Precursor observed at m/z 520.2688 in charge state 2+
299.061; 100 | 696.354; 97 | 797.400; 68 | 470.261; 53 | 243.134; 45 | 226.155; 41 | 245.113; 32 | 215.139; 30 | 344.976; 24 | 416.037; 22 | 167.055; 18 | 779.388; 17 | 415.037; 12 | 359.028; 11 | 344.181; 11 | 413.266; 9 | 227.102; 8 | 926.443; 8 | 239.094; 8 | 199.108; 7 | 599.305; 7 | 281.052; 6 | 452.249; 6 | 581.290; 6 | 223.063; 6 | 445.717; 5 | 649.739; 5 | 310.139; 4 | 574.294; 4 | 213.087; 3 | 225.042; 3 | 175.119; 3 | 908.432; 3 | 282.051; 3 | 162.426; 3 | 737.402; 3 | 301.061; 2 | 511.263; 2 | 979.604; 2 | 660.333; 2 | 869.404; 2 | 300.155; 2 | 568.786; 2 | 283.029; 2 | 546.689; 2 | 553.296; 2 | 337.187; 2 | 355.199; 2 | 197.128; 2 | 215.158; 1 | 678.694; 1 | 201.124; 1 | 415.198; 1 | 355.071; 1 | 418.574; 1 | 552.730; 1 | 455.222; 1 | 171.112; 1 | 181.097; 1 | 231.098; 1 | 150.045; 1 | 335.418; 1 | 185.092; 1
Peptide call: IETPEPKPE
Confidence: almost certain, 99%
PTMs: none | Molecular formula: C46H74N10O17 | Monoisotopic mass: 1038.5233 Da | Explained intensity: 62% | Cleavages seen: 6 of 8 | Measured neutral mass: 1038.523 Da
Annotation:
171.112	int(TP-CO)
181.097	int(TP-H2O)
199.108	int(TP)
213.087	int(ET-H2O)
215.139	a2
226.155	int(PK)
227.102	y2-H2O
231.098	int(ET)
243.134	b2
245.113	y2
300.155	y5(2+)
344.181	b3
355.199	y3-H2O
452.249	y4-H2O
470.261	y4
511.263	parent-H2O(2+)
581.290	y5-H2O
599.305	y5
696.354	y6
779.388	y7-H2O
797.400	y7
908.432	y8-H2O
926.443	y8

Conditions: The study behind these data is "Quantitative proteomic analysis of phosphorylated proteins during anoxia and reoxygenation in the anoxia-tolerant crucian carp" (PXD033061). Source species: Carassius carassius. Experimental condition: material: brain; extract: phosphopeptides (TiO2 enrichment). Proteins were proteolysed with trypsin. Tandem mass spectra were obtained on Q Exactive.